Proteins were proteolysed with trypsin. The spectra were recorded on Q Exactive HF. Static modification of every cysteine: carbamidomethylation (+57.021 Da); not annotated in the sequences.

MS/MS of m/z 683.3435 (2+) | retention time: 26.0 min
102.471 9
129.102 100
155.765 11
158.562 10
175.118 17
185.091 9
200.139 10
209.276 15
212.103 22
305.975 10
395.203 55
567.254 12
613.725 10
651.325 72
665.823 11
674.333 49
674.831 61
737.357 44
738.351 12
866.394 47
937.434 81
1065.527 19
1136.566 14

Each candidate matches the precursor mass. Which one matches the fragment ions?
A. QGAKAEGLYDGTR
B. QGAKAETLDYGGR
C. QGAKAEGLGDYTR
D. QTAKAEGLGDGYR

(D)

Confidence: very high
Fragment assignments: 175.118 = y1 | 200.139 = AK internal | 212.103 = b2-18 | 395.203 = y3 | 567.254 = y5 | 674.333 = precursor-18^2+ | 674.831 = precursor-17^2+ | 737.357 = y7 | 866.394 = y8 | 937.434 = y9 | 1065.527 = y10 | 1136.566 = y11